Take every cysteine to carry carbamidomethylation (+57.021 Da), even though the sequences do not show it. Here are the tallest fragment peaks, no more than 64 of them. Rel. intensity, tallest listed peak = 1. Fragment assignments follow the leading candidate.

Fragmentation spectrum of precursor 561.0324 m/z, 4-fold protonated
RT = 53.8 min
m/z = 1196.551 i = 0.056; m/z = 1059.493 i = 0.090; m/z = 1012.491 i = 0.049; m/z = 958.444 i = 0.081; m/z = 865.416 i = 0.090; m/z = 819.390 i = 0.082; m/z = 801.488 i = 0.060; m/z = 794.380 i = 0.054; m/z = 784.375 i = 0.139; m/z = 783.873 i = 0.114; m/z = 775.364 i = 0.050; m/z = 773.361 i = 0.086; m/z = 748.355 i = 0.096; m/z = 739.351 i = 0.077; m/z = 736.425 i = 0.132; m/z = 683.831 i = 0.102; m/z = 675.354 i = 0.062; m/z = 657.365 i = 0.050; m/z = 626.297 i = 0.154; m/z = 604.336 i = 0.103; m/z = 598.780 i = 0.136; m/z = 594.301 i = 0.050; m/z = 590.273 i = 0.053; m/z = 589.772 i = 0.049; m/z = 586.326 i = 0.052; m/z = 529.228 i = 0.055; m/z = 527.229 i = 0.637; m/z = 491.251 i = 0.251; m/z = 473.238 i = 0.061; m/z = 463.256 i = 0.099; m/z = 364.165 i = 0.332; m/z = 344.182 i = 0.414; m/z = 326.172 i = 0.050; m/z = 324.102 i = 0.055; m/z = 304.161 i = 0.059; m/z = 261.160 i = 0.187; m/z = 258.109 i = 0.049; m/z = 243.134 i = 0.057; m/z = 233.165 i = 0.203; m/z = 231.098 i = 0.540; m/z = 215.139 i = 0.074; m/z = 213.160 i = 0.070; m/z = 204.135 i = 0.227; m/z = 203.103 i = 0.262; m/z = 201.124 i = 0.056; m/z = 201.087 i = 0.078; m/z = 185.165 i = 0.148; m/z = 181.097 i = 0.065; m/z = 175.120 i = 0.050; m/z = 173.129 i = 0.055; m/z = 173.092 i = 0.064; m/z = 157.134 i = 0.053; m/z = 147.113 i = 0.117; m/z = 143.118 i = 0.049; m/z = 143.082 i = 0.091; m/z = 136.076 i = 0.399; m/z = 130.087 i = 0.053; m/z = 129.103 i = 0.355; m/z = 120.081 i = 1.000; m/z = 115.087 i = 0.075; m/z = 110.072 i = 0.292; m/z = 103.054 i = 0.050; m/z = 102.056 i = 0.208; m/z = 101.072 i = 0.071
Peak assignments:
- 147.113: y1 +K
- 204.135: y2 +G
- 364.165: y3 +C
- 527.229: y4 +Y
- 626.297: y5 +V
- 773.361: y6 +F
- 958.444: y8 +GQ
- 1059.493: y9 +T
- 1196.551: y10 +H
- 598.780: y10++
- 683.831: y12++ +GI
- 748.355: y13++ +E
- 783.873: y14++ +A
- 819.390: y15++ +A
- 231.098: b2 +TE
- 344.182: b3 +L
- 491.251: b4 +F
- 604.336: b5 +I
- 129.103: y1-H2O
- 130.087: y1-NH3
- 589.772: y10-H2O++
- 590.273: y10-NH3++
- 739.351: y13-H2O++
- 775.364: y14-NH3++
- 326.172: b3-H2O
- 473.238: b4-H2O
- 586.326: b5-H2O
- 657.365: b6-H2O
- 203.103: a2
- 463.256: a4
- 115.087: AA-CO internal
- 143.082: AA internal
- 173.092: AE-CO internal
- 201.087: AE internal
- 215.139: EL-CO internal
- 233.165: LF-CO internal
- 243.134: EL internal
- 258.109: AEG internal
- 261.160: LF internal
- 324.102: YC internal
- 101.072: immonium Q
- 102.056: immonium E
- 110.072: immonium H
- 120.081: immonium F
- 136.076: immonium Y
- 784.375: y14++ isotope
Rank 1: TELFIAAEGIHTGQFVYCGK (99%)
Mods: only the fixed ones; Monoisotopic mass: 2240.0936 Da; Precursor mass error: +3.1 ppm; Backbone bonds with an ion: 16 of 19; Protein: Large ribosomal subunit protein uL2 (RPL8, P62917); Protein positions: 73-92; Residues the ladder does not order: T1-E2, G9-I10, G13-Q14

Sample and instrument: Organism of origin: Homo sapiens. The sample: strain: HEK293T; medium: DMEM with 10% fetal calf serum and 2 mM glutamine; method: Q Exactive, HCD, label-free. For digestion, trypsin was used. Peptide fragmentation: HCD.